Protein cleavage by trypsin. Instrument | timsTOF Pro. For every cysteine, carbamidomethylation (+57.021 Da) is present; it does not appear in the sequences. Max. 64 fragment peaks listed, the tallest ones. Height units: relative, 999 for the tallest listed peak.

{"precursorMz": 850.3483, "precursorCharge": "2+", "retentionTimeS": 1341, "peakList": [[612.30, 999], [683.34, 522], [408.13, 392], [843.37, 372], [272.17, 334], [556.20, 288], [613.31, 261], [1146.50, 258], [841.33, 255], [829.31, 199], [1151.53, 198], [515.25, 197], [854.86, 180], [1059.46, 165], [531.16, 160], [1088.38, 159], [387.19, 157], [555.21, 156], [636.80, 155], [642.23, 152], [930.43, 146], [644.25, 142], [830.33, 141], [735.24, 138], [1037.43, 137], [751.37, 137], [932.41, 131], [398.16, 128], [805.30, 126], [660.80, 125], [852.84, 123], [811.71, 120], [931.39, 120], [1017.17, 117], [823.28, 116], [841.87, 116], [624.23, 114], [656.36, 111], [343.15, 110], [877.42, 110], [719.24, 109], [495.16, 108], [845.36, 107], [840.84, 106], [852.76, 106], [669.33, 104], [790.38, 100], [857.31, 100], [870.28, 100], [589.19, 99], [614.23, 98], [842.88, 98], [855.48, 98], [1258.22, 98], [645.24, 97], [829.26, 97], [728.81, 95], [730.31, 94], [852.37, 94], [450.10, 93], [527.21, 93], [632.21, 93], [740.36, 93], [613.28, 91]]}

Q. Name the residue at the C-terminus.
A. It is arginine (R).

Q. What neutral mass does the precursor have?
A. 1698.682 Da, which is the difference m/z − 1.00728 multiplied by 2.

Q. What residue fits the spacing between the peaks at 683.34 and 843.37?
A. They sit 160.03 apart, and that matches cysteine (C) with carbamidomethylation (residue mass 160.03).

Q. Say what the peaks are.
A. 272.17 [y_2], 387.19 [y_3], 515.25 [y_5], 612.30 [y_6], 683.34 [y_7], 843.37 [y_8], 408.13 [b_3], 555.21 [b_4], 642.23 [b_5], 857.31 [b_7], 1088.38 [b_9], 624.23 [b_5-18], 614.23 [a_5], 841.33 [precursor-18^2+]

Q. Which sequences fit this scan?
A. DEYFSQSCAPGADPR (0.99)

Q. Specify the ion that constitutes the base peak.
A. Peak at m/z 612.30, assigned y_6: the last 6 residues (PGADPR), charge 1+.